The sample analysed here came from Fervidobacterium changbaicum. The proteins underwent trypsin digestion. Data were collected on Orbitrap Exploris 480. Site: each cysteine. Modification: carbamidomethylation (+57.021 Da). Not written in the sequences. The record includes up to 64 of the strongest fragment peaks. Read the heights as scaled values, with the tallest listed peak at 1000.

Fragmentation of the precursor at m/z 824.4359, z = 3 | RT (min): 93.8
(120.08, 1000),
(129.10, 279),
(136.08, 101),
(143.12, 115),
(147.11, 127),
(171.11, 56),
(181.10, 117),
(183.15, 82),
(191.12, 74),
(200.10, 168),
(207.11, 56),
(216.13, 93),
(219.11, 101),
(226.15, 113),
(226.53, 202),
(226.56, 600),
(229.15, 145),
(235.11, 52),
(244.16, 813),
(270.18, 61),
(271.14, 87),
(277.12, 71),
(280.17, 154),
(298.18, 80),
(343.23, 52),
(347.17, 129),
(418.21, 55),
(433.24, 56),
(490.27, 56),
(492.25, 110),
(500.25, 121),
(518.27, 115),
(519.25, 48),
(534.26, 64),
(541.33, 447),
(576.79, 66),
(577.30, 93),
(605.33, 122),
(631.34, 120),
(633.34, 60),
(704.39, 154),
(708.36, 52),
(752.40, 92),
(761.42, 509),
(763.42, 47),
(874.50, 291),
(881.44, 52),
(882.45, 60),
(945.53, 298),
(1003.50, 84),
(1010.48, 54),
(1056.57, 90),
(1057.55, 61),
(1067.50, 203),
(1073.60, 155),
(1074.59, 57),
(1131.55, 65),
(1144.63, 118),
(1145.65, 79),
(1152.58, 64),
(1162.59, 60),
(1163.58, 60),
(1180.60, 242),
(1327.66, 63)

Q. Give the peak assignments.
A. 147.11 = y1 +K | 244.16 = y2 +P | 343.23 = y3 +V | 541.33 = y5 +PT | 704.39 = y6 +Y | 761.42 = y7 +G | 874.50 = y8 +I | 945.53 = y9 +A | 1073.60 = y10 +Q | 1144.63 = y11 +A | 235.11 = b2 +FS | 492.25 = b4 +KE | 605.33 = b5 +L | 752.40 = b6 +F | 881.44 = b7 +E | 1010.48 = b8 +E | 1067.50 = b9 +G | 534.26 = b9++ | 1180.60 = b10 +I | 1327.66 = b11 +F | 129.10 = y1-H2O | 226.15 = y2-H2O | 1056.57 = y10-NH3 | 1162.59 = b10-H2O | 1163.58 = b10-NH3 | 207.11 = a2 | 143.12 = internal GI-CO | 171.11 = internal GI | 191.12 = internal FA-CO | 200.10 = internal AQ | 216.13 = internal SK | 219.11 = internal FA | 271.14 = internal AQA | 277.12 = internal FE | 280.17 = internal PTV-H2O | 298.18 = internal PTV | 347.17 = internal FAQ | 418.21 = internal FAQA | 120.08 = imm. F | 136.08 = imm. Y

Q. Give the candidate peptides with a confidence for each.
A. FSKELFEEGIFAQAIGYPTVPK - firm, 99%

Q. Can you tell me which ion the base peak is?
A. The peak at m/z 120.08 belongs to imm. F, i.e. the immonium ion of phenylalanine.